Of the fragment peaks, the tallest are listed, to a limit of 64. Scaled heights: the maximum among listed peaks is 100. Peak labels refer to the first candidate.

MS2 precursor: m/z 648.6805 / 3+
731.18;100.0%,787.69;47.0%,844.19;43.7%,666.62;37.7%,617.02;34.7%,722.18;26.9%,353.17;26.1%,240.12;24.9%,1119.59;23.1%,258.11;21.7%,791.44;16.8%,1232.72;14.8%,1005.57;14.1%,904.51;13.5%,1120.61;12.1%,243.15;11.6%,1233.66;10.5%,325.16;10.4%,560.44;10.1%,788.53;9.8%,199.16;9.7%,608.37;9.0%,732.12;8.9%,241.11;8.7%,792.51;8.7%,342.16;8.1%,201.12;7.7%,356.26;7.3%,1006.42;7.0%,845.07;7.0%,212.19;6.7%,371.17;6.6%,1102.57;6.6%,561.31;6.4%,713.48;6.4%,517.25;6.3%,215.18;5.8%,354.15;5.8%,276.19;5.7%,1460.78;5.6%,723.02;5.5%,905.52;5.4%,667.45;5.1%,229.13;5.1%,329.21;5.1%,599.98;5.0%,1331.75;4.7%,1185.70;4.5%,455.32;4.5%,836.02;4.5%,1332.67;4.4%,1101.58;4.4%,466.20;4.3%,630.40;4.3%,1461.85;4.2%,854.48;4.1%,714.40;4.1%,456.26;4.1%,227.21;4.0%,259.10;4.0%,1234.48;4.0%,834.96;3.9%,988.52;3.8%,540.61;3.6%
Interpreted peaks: y2+ +EK (276.19) | y6+ (791.44) | y7+ +L (904.51) | y8+ +T (1005.57) | y9+ +N (1119.59) | y9++ (560.44) | y10+ +L (1232.72) | y10++ (617.02) | y11+ +V (1331.75) | y11++ (666.62) | y12+ +E (1460.78) | y12++ (731.18) | y13++ +I (787.69) | y14++ +L (844.19) | b2+ +EQ (258.11) | b3+ +L (371.17) | y8-NH3+ (988.52) | y9-H2O+ (1101.58) | y9-NH3+ (1102.57) | b2-H2O+ (240.12) | b3-H2O+ (353.17) | y6+ M+1 (792.51) | y7+ M+1 (905.52) | y8+ M+1 (1006.42) | y9+ M+1 (1120.61) | y10+ M+1 (1233.66) | y11+ M+1 (1332.67) | y12+ M+1 (1461.85)
Leading candidate: EQLIEVLNTLTEREEK - 99%
Molecular formula: C83H142N22O31 | Monoisotopic mass: 1943.0211 Da | Cleavages seen: 10 of 15 | Precursor neutral mass: 1943.020 Da | Residues whose order the peaks leave open: E1-Q2, T11-E14, E15-K16

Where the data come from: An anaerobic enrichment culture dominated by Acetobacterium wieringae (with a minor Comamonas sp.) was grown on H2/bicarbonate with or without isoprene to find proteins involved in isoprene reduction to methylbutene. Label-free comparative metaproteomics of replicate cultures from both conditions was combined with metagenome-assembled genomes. Sample details: organism: enrichment culture (Acetobacterium wieringae and Comamonas sp.); material: cells; medium: H2/bicarbonate minimal medium; treatment: no isoprene; time: 10 days. Cleaved with trypsin. Precursors were fragmented using HCD; instrument: Orbitrap Fusion Lumos. Fragment masses are of low resolution, good to about 0.5 m/z.